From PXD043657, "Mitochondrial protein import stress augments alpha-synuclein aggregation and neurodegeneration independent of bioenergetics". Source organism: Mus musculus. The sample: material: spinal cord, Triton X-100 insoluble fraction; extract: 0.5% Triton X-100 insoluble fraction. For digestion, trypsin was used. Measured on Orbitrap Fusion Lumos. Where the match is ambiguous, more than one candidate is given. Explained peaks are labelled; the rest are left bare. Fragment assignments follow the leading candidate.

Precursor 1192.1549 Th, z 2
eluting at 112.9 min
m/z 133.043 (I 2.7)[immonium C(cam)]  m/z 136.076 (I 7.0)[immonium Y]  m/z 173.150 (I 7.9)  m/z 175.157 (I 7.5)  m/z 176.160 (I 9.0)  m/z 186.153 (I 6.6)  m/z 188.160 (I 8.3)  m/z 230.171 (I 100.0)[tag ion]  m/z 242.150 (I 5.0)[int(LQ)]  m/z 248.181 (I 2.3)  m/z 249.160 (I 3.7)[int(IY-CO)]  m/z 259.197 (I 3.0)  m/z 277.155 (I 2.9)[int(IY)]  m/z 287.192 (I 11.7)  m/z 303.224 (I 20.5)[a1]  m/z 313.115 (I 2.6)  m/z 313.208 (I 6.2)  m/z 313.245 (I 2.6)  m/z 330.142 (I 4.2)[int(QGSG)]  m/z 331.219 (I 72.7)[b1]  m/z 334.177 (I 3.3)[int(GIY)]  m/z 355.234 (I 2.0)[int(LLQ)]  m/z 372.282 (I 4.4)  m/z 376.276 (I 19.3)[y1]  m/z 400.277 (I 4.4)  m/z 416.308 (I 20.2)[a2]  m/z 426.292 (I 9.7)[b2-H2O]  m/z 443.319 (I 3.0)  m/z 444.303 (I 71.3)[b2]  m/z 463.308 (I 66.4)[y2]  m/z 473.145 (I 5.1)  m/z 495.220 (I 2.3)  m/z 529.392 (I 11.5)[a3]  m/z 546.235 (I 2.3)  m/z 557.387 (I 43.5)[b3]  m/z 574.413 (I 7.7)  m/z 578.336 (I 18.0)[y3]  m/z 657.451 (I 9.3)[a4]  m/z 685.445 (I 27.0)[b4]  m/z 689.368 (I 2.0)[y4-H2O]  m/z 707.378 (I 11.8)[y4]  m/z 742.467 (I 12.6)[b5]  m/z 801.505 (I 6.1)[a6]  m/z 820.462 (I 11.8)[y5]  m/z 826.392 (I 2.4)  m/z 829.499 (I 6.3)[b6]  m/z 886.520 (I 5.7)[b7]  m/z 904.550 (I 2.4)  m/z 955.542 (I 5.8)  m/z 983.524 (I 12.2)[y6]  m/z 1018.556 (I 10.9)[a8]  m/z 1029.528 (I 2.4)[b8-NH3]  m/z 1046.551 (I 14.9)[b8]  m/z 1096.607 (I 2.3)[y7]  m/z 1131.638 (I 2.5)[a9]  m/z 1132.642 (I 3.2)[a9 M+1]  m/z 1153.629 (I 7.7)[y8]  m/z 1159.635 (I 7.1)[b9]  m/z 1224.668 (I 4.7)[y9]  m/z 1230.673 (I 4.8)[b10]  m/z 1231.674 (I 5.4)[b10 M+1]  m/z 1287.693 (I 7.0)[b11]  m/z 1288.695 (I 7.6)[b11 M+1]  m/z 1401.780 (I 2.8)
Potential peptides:
- [TMT6plex]-TLLQGSGC[Carbamidomethyl]LAGIYLEDSK[TMT6plex] (confident, 99%)
PTMs: a TMT 6/10/11-plex tag on the N-terminus, carbamidomethylation on C8 and a TMT 6/10/11-plex tag on K18
Mass error: +3.4 ppm
Explained intensity: 86%
Backbone bonds with an ion: 17 of 17
From protein: Plectin (Plec, Q9QXS1)
Protein's organism: Mus musculus
Measured neutral mass: 2382.295 Da
Order taken from the database: none